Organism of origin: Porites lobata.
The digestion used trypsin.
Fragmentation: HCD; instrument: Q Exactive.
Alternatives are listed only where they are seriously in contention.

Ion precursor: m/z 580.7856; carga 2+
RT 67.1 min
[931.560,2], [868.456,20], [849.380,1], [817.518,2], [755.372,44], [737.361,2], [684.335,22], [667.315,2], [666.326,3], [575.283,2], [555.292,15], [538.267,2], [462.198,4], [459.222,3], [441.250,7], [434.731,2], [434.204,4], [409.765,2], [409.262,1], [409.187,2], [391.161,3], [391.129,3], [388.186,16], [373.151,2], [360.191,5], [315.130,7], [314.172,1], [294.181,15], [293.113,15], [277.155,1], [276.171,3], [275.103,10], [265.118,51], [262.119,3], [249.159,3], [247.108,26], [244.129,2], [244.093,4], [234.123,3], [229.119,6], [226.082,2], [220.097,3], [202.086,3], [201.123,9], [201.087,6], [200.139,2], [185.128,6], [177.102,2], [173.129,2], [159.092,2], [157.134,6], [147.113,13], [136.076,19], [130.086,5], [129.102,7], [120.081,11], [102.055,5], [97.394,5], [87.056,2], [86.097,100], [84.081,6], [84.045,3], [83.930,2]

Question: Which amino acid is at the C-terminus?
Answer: K, that is, lysine.

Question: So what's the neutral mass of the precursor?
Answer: 1159.557 Da, where the mass equals 2 times (m/z − 1.00728).

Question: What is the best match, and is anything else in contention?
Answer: EYLAENFFK
Probability correct: 99%

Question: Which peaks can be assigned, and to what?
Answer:
* 86.097 = L/I immonium
* 265.118 = a2
* 755.372 = y6
* 684.335 = y5
* 868.456 = y7
* 136.076 = Y immonium
* 388.186 = b3-H2O
* 293.113 = b2
* 294.181 = y2
* 555.292 = y4
* 147.113 = y1
* 120.081 = F immonium
* 275.103 = b2-H2O
* 315.130 = internal AEN
* 129.102 = y1-H2O
* 441.250 = y3
* 185.128 = internal LA
* 84.081 = K-NH3 immonium
* 201.087 = internal AE
* 157.134 = internal LA-CO
* 102.055 = a1
* 130.086 = y1-NH3
* 462.198 = internal AENF
* 244.093 = internal EN
* 391.161 = internal ENF
* 666.326 = y5-H2O
* 84.045 = E-H2O immonium
* 262.119 = internal NF
* 459.222 = b4-H2O
* 234.123 = internal NF-CO
* 276.171 = y2-H2O
* 434.731 = y7 2+
* 409.187 = internal NFF
* 87.056 = N immonium
* 373.151 = internal ENF-H2O
* 737.361 = y6-H2O
* 538.267 = y4-NH3
* 226.082 = internal EN-H2O
* 667.315 = y5-NH3
* 277.155 = y2-NH3
* 849.380 = b7-H2O
* 314.172 = internal LAE

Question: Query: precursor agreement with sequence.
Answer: The m/z should be 580.7848 in theory, so the error is +1.4 ppm.

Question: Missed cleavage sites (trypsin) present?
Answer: There are none.